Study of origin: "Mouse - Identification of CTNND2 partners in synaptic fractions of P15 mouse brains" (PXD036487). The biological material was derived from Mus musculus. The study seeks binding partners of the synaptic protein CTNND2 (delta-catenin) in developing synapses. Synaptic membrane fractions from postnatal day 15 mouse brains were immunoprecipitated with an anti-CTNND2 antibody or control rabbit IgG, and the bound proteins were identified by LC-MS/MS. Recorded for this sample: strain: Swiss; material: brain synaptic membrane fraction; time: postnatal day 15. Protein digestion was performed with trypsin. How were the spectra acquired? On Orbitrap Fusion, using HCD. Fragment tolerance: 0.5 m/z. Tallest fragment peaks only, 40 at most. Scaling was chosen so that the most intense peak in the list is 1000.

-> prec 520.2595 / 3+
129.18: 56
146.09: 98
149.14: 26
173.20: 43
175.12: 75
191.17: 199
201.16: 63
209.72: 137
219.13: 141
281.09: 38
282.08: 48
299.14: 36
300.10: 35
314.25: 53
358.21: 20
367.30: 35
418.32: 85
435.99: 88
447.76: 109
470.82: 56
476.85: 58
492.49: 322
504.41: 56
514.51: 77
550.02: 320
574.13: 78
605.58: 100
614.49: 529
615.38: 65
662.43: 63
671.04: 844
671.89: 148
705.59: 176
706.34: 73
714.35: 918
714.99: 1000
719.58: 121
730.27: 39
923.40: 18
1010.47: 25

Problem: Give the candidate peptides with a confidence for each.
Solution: MSLEDLHSLDSRR
Reliability: very high
Close rivals: none close

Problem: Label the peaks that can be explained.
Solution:
714.35  y12++
671.04  y11++
614.49  y10++
492.49  y8++
550.02  y9++
191.17  a2
705.59  y12-H2O++
219.13  b2
209.72  y3++
447.76  y11+++
435.99  y7++
418.32  y3
175.12  y1
201.16  b2-H2O
476.85  y12+++
367.30  y6++
358.21  y6-H2O++

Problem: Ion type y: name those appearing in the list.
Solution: y1, y3, y6, y7, y8, y9, y10, y11 and y12.

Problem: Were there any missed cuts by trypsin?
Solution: 1, on the C-terminal side of R12.